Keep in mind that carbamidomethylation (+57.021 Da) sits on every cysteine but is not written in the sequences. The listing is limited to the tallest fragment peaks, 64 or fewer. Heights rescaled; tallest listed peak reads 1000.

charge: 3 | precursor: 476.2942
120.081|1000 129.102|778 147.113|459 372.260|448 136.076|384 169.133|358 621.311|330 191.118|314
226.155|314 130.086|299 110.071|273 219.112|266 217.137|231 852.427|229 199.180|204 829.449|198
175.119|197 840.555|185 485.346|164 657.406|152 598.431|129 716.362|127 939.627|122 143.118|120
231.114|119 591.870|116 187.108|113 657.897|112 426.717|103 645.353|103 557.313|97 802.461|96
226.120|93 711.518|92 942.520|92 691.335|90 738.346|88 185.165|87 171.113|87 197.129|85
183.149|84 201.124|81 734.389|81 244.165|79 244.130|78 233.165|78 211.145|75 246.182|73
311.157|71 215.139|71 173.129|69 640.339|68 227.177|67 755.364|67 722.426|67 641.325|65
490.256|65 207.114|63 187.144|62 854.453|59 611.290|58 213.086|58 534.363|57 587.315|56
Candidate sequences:
- LMDKVELLLPKK [very high]
Molecular formula: C66H119N15O17S; Mass error: -1.5 ppm; Share of listed intensity explained: 35%; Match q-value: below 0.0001; Taxon: Mus musculus; Residues whose order the peaks leave open: P10-K11
Peak identities:
129.102: y1-18
130.086: y1-17
147.113: y1
217.137: a2
372.260: y3
485.346: y4
534.363: y9^2
587.315: b5
591.870: y10^2
598.431: y5
657.406: y11^2
711.518: y6
716.362: b6
829.449: b7
840.555: y7
939.627: y8
942.520: b8

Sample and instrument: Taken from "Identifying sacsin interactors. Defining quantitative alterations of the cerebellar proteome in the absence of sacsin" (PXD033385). The study's record names Homo sapiens and Mus musculus. The study asks what sacsin, the protein lost in the neurodegenerative ataxia ARSACS, does in neurons. Endogenous sacsin was immunoprecipitated from SH-SY5Y cells differentiated into neurons, with SACS knockout cells as the negative control, to find its interactors. Label-free proteomics compared cerebella of 5-month-old Sacs knockout and wild-type mice (3 each, each injected twice). Experimental condition: strain: C57BL/6; material: cerebellum; genotype: Sacs knockout; extract: whole tissue lysate (8 M urea); method: Orbitrap Exploris 480. Proteolytic enzyme: trypsin. These are HCD spectra.